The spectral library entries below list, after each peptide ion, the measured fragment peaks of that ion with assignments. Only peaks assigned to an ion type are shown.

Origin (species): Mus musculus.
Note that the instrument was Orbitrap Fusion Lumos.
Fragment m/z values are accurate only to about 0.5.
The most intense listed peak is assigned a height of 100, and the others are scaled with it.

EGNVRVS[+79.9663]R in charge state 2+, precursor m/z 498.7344
158.1 3 y1-NH3
175.1 9 y1
343.2 3 y3-H3PO4
385.2 9 y7-H3PO4(2+)
441.4 14 y3
449.9 100 prec-H3PO4(2+)
696.3 3 y5
724.3 3 b7-H3PO4
Est. probability: 99%